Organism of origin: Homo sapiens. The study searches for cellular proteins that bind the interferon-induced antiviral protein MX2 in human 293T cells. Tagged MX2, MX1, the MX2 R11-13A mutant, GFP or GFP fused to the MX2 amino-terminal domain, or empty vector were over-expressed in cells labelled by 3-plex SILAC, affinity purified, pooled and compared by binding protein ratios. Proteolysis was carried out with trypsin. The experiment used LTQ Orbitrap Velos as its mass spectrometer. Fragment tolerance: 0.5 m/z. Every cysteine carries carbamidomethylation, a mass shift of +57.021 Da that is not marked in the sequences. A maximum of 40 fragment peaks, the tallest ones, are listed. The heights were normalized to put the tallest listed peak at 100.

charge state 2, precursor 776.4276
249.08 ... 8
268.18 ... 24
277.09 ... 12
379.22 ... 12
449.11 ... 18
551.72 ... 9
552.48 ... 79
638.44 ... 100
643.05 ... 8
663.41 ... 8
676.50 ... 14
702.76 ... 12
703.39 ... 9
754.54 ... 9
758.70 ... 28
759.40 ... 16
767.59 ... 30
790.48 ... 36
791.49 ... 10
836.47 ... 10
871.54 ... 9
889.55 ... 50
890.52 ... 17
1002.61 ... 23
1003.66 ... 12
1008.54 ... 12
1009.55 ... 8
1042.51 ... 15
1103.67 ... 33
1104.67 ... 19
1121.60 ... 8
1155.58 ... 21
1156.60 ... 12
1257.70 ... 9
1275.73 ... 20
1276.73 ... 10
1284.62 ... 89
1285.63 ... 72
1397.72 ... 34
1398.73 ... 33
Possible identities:
#1 FEGDTLVNR[+10.0083]IELK[+8.0142] (0.99)
Modified residues: a heavy SILAC label on R9 and a heavy SILAC label on K13
Chemical formula: C56[13C]12H112N12[15N]6O22
Monoisotopic mass: 1550.8423 Da
Error: -1.1 ppm
Backbone bonds with an ion: 11 of 12
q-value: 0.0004
From protein: Green fluorescent protein (GFP, P42212)
Residues: 114-126
Species: Aequorea victoria
Residues the ladder does not order: G3-D4
Fragment annotation: 249.08: a2+, 268.18: y2+, 277.09: b2+, 379.22: y3-H2O+, 449.11: b4+, 552.48: y9++, 638.44: y11++, 643.05: b11++, 663.41: b6+, 676.50: y5+, 702.76: y12++, 767.59: parent-H2O++, 790.48: y6+, 791.49: y6+ iso1, 871.54: y7-H2O+, 889.55: y7+, 890.52: y7+ iso1, 1002.61: y8+, 1003.66: y8+ iso1, 1042.51: b9+, 1103.67: y9+, 1104.67: y9+ iso1, 1155.58: b10+, 1156.60: b10+ iso1, 1257.70: y11-H2O+, 1275.73: y11+, 1276.73: y11+ iso1, 1284.62: b11+, 1285.63: b11+ iso1, 1397.72: b12+, 1398.73: b12+ iso1